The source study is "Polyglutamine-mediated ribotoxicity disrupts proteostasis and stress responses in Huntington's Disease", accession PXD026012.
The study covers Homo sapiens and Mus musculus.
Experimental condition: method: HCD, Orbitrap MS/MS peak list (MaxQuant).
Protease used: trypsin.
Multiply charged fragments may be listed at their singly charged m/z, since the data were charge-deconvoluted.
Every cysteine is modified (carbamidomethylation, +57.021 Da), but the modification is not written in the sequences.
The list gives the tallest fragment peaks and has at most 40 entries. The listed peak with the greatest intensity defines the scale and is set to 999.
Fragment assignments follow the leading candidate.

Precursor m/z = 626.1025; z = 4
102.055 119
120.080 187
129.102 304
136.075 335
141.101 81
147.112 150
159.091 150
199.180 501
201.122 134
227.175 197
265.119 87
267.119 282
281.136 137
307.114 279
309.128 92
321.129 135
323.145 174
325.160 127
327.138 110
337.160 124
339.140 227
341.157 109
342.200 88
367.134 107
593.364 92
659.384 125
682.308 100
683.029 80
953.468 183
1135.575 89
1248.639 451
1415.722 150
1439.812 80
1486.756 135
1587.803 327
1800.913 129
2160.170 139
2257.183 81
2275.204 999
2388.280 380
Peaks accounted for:
2275.204	y20
199.180	a2
2388.280	y21
136.075	imm(Y)
129.102	y1-H2O
227.175	b2
147.112	y1
2160.170	y19
102.055	imm(E)
593.364	y5
1135.575	y10
342.200	b3
2257.183	y20-H2O
683.029	y18^3
Match: LLDIAEKENVKIGNEEIAYLVK, probability 0.90
Modifications: none; Bond coverage: 7 of 21; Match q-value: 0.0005; Order not fixed by the main ion series: A5-I12, G13-I17, A18-V21